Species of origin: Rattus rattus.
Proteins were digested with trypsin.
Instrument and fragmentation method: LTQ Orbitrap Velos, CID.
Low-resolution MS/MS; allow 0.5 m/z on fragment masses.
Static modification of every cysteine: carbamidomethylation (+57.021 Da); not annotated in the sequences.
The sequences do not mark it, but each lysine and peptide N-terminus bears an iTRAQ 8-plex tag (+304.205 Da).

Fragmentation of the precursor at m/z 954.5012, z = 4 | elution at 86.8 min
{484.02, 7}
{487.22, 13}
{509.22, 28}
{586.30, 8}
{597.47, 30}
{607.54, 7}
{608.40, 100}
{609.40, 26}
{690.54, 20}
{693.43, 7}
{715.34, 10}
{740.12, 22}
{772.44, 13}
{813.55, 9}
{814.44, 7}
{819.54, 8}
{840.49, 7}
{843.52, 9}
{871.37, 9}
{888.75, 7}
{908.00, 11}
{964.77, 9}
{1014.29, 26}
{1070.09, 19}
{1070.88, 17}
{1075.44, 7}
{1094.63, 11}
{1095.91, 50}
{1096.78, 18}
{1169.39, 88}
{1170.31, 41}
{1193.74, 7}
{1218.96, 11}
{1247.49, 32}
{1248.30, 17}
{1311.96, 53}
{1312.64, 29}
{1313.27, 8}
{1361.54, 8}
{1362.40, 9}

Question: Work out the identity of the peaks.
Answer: 484.02 [b6^2], 509.22 [b2], 597.47 [b8^2], 608.40 [b3], 609.40 [b3 13C], 690.54 [b10^2], 693.43 [y5], 740.12 [b11^2], 819.54 [b5], 840.49 [y6], 964.77 [y13^2], 1014.29 [y14^2], 1070.09 [y24^3], 1094.63 [b7 or b17^2], 1095.91 [y15^2], 1169.39 [y16^2], 1193.74 [b8], 1218.96 [y17^2], 1247.49 [y18^2], 1311.96 [y19^2]

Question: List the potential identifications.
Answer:
  GFVPNM[Oxidation]QVEGVFYVNDALEKLM[Oxidation]FEELR, 0.90

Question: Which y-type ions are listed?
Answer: y5, y6, y13, y14, y15, y16, y17, y18, y19 and y24.

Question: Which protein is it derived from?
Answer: RNA-splicing ligase RtcB homolog (Rtcb, Q6AYT3, Rattus norvegicus), residues 25 to 51.

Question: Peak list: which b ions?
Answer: b2, b3, b5, b6, b8, b10 and b11.